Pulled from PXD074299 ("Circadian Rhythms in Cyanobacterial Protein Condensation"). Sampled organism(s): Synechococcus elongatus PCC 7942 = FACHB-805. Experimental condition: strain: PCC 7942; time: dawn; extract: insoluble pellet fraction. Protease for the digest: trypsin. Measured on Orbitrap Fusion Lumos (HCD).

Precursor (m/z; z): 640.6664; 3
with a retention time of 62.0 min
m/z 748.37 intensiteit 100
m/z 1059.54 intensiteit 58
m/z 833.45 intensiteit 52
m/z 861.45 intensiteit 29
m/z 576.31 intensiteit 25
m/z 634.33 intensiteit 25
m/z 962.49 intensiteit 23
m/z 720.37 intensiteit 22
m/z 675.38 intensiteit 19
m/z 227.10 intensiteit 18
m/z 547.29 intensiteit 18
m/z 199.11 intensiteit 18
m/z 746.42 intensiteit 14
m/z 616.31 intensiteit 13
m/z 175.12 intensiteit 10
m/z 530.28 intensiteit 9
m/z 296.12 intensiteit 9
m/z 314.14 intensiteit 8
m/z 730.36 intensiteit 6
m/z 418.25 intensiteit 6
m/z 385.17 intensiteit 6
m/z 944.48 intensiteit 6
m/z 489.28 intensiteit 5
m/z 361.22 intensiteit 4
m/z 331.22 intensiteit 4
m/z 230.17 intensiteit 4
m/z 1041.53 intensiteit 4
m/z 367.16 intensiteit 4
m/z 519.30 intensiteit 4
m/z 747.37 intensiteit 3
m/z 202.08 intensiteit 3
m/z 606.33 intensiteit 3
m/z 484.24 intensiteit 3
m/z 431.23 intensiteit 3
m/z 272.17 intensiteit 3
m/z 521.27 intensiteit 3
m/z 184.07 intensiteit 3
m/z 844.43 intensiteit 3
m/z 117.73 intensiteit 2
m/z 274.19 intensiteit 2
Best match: (+229.16)-TSESNLPESAVSQSVR, 0.99
Formula: C76[13C]4H135N22[15N]O31
Theoretical neutral mass: 1918.9799 Da
Precursor mass error: -1.3 ppm
Intensity explained: 97%
Species: Synechococcus elongatus
Measured neutral mass: 1918.977 Da
Residues the ladder does not order: none
Annotation: 175.12 [y1], 184.07 [internal SN-H2O], 199.11 [internal PE-CO], 202.08 [internal SN], 227.10 [internal PE], 230.17 [whole tag], 274.19 [y2], 296.12 [internal PES-H2O], 314.14 [internal PES], 331.22 [b1], 361.22 [y3], 385.17 [internal PESA], 418.25 [b2], 484.24 [internal PESAV], 489.28 [y4], 519.30 [a3], 521.27 [y10-H2O^2], 530.28 [y10^2], 547.29 [b3], 576.31 [y5], 606.33 [a4], 616.31 [b4-H2O], 634.33 [b4], 675.38 [y6], 720.37 [a5], 730.36 [b5-H2O], 746.42 [y7], 748.37 [b5], 833.45 [y8], 844.43 [b6-NH3], 861.45 [b6], 944.48 [y9-H2O], 962.49 [y9], 1041.53 [y10-H2O], 1059.54 [y10]